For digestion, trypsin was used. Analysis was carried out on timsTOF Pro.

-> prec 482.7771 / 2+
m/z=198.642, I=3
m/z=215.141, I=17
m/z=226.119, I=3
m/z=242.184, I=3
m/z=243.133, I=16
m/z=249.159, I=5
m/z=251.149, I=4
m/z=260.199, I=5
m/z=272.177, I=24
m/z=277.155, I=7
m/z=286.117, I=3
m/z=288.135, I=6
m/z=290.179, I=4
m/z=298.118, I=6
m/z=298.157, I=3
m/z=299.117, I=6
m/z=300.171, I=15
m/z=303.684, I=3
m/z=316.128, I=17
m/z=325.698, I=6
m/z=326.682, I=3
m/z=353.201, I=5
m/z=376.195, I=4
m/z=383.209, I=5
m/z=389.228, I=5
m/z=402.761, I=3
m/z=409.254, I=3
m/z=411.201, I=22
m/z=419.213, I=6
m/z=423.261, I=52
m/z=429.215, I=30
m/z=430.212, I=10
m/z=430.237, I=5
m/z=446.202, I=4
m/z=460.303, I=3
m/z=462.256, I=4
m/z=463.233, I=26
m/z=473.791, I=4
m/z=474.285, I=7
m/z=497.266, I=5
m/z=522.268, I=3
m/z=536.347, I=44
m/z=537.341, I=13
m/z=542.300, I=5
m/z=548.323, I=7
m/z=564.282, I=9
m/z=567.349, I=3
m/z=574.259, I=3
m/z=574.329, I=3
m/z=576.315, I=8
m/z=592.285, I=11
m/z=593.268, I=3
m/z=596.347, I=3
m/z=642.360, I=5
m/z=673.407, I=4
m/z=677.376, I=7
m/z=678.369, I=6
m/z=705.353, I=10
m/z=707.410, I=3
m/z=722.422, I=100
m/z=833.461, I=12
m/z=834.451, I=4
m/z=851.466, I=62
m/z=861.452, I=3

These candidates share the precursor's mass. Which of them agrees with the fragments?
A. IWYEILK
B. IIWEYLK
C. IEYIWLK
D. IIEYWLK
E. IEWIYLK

(E)

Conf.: 0.99
Matched peaks:
ion	m/z
y2 +LK	260.199
y3 +Y	423.261
y4 +I	536.347
y5 +W	722.422
y6 +E	851.466
b2 +IE	243.133
b3 +W	429.215
b4 +I	542.300
b5 +Y	705.353
y5-NH3(2+)	353.201
y6-H2O	833.461
y6-NH3	834.451
b3-H2O	411.201
a2	215.141
internal IY-CO	249.159
internal WI-CO	272.177
internal IY	277.155
internal EW-CO	288.135
internal EW-H2O	298.118
internal WI	300.171
internal EW	316.128
internal WIY	463.233
internal WIYL	576.315